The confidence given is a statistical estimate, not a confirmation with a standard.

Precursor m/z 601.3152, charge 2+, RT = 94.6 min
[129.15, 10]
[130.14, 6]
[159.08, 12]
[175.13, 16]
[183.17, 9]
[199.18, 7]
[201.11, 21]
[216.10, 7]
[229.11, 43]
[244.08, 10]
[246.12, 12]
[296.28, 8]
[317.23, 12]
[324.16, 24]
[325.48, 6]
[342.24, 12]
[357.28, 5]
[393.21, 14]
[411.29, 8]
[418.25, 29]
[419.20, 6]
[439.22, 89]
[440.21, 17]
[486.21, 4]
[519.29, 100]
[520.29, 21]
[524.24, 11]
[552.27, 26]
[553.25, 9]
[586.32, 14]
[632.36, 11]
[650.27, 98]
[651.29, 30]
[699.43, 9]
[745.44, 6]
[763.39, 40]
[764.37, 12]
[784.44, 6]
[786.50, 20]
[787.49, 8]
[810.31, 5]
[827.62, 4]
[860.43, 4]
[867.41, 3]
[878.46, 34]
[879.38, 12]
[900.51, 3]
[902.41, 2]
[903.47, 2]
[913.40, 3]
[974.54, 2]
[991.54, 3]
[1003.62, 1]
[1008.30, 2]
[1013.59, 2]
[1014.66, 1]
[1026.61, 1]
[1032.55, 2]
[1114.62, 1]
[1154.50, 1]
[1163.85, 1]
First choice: (pyro)-QVLDLMTTAAR (confident)
Mods: cyclisation to pyroglutamate on the N-terminus; Molecular formula: C51H88N14O17S; Calculated mass: 1200.6173 Da; Bond coverage: 9 of 10; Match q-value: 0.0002; Source protein: Membrane-associated guanylate kinase, WW and PDZ domain-containing protein 3 (Magi3, Q9EQJ9); Location: 791-801; Taxon: Mus musculus; Neutral mass: 1200.616 Da; Order not fixed by the main ion series: Q1-V2
Ion assignments: [(175.13, "y1"), (183.17, "a2"), (229.11, "y2-NH3"), (246.12, "y2"), (296.28, "a3"), (317.23, "y3"), (324.16, "b3"), (411.29, "a4"), (418.25, "y4"), (419.20, "y4 iso1"), (439.22, "b4"), (440.21, "b4 iso1"), (519.29, "y5"), (520.29, "y5 iso1"), (552.27, "b5"), (553.25, "b5 iso1"), (632.36, "y6-H2O"), (650.27, "y6"), (651.29, "y6 iso1"), (745.44, "y7-H2O"), (763.39, "y7"), (764.37, "y7 iso1"), (784.44, "b7"), (860.43, "y8-H2O"), (867.41, "b8-H2O"), (878.46, "y8"), (879.38, "y8 iso1"), (974.54, "y9-NH3"), (991.54, "y9")]

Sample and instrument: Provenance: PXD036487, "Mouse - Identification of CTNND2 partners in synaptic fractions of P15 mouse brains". Sample organism: Mus musculus. Experimental condition: strain: Swiss; material: brain synaptic membrane fraction; time: postnatal day 15. Protein digestion was performed with trypsin. Precursors were fragmented using HCD; instrument: Orbitrap Fusion. Expect fragment mass errors of up to 0.5 m/z.